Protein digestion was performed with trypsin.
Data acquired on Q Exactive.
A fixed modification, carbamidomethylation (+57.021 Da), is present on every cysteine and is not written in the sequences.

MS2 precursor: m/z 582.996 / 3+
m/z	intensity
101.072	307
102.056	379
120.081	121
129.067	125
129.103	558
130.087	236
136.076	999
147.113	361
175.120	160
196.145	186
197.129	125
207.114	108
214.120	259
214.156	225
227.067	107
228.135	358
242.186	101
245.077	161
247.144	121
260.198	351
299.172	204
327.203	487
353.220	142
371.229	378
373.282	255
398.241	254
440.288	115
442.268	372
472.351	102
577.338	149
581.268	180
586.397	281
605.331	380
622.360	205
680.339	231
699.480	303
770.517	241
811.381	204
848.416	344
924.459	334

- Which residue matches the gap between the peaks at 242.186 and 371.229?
  A gap of 129.043 fits glutamate (E), residue mass 129.043.

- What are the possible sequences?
  KLEAYQDEALNVIIK (0.99)

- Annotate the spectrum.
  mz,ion
136.076,immonium Y
129.103,y1-H2O
327.203,internal LNV
605.331,b5
102.056,immonium E
371.229,b3
442.268,b4
147.113,y1
228.135,internal LN
260.198,y2
848.416,b7
101.072,immonium Q
699.480,y6
586.397,y5
214.120,internal NV
373.282,y3
398.241,internal ALNV
770.517,y7
130.087,y1-NH3
299.172,internal ALN
245.077,internal DE
577.338,a5
353.220,b3-H2O
440.288,internal LNVI
227.067,internal DE-H2O
472.351,y4
242.186,b2
Another precursor seems to contribute: QILMVSGFDR, charge 2, m/z 583.31; its peaks: y1 175.120, y5 581.268, y6 680.339, y7 811.381, y8 924.459